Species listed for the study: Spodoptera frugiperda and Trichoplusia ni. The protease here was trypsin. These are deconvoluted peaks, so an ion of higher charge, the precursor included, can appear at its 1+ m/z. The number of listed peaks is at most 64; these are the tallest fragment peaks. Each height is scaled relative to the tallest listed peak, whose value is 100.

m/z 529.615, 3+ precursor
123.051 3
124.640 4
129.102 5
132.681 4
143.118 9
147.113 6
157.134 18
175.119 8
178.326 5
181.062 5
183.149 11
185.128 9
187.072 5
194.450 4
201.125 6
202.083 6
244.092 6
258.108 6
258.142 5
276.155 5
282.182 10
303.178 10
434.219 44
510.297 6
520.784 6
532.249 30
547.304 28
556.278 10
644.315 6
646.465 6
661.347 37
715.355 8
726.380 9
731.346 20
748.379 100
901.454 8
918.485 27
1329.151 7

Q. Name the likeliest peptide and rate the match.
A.
1. GGEQLAIGISNLMQR	99%

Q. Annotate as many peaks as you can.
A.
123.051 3 n/a
124.640 4 n/a
129.102 5 n/a
132.681 4 n/a
143.118 9 n/a
147.113 6 n/a
157.134 18 int(LA-CO)
175.119 8 y1
178.326 5 n/a
181.062 5 n/a
183.149 11 n/a
185.128 9 int(LA)
187.072 5 int(GE)
194.450 4 n/a
201.125 6 int(IS)
202.083 6 int(SN)
244.092 6 b3
258.108 6 int(EQ)
258.142 5 n/a
276.155 5 n/a
282.182 10 n/a
303.178 10 y2
434.219 44 y3
510.297 6 n/a
520.784 6 n/a
532.249 30 n/a
547.304 28 y4
556.278 10 b6
644.315 6 y5-NH3
646.465 6 n/a
661.347 37 y5
715.355 8 n/a
726.380 9 b8
731.346 20 y6-NH3
748.379 100 y6
901.454 8 y8-NH3
918.485 27 y8
1329.151 7 n/a